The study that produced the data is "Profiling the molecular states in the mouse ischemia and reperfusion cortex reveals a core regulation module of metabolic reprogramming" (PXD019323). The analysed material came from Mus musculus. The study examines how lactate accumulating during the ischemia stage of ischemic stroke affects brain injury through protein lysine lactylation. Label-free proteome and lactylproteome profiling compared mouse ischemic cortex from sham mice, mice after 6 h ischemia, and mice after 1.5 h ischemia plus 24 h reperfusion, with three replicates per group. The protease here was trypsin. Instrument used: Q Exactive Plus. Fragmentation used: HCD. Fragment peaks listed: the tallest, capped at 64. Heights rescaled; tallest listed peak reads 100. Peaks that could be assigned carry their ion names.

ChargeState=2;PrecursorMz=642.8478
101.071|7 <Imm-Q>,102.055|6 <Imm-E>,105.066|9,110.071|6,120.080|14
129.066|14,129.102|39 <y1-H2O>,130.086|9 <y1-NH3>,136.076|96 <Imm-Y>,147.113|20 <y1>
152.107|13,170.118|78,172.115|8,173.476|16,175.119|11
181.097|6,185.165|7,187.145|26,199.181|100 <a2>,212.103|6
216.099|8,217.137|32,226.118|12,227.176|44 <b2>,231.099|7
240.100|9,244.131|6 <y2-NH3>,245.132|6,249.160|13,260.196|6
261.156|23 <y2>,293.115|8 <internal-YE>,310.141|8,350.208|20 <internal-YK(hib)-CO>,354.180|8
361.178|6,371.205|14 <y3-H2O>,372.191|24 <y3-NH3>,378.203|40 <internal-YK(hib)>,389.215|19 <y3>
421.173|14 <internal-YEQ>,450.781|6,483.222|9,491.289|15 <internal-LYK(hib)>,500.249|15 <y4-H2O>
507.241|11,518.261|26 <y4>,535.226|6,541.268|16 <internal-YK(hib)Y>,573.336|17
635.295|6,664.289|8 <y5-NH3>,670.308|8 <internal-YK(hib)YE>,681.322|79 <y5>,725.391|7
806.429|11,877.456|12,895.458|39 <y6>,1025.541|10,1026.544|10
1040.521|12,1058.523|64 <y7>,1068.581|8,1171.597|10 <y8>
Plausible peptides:
1) ILYK(hib)YEQNK (90%)
Modified residues: hydroxyisobutyrylation on K4 | Precursor error: +3.8 ppm | Share of listed intensity explained: 63% | Cleavages seen: 8 of 8 | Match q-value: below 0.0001 | Taxon: Mus musculus | Observed mass: 1283.681 Da